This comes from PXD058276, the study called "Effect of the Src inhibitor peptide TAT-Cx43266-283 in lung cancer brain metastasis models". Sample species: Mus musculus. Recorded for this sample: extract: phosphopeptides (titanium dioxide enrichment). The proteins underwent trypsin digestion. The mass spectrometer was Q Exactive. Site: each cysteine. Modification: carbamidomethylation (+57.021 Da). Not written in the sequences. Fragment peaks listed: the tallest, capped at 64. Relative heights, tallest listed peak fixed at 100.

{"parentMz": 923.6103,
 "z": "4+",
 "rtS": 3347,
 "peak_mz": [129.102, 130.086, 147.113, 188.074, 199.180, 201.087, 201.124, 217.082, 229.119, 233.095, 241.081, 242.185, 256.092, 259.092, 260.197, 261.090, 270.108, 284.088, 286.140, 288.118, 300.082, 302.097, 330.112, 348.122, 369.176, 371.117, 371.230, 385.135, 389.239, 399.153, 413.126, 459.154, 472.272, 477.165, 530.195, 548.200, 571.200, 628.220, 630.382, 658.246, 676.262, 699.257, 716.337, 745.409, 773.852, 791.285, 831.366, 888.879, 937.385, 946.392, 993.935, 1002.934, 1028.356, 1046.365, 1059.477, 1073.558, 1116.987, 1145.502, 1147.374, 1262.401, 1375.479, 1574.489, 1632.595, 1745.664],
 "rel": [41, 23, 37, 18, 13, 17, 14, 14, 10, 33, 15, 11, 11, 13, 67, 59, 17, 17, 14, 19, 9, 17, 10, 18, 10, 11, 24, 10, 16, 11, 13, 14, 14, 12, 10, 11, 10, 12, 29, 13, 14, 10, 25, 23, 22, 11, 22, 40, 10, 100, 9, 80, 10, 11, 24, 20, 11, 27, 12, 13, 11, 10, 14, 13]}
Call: MESEAGADDS(ph)AEEGDLLDDDDNEDRGDDQLELK 99%
Monoisotopic mass: 3690.4160 Da | Precursor error: -1.1 ppm | Share of listed intensity explained: 81% | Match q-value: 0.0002 | Neutral mass: 3690.412 Da
Peak assignments: 129.10 y1-18, 130.09 y1-17, 147.11 y1, 201.09 int. EA, 201.12 int. DL-28, 217.08 int. ES, 229.12 int. DL, 233.10 a2, 241.08 int. EE-18, 242.19 y2-18, 259.09 int. EE, 260.20 y2, 261.09 b2, 270.11 int. SEA-18, 286.14 int. GDL, 288.12 int. SEA, 302.10 int. ADD, 330.11 b3-18, 348.12 b3, 371.23 y3-18, 389.24 y3, 459.15 b4-18, 477.17 b4, 530.20 b5-18, 548.20 b5, 630.38 y5, 658.25 b7-18, 676.26 b7, 716.34 y12(2+), 745.41 y6, 773.85 y13(2+), 791.29 b8, 831.37 y14(2+), 888.88 y15(2+), 937.39 y16-18(2+), 946.39 y16(2+), 993.94 y17-18(2+), 1002.93 y17(2+), 1046.37 b11-98, 1059.48 y18(2+), 1073.56 y9, 1116.99 y19(2+), 1145.50 y20(2+), 1574.49 b15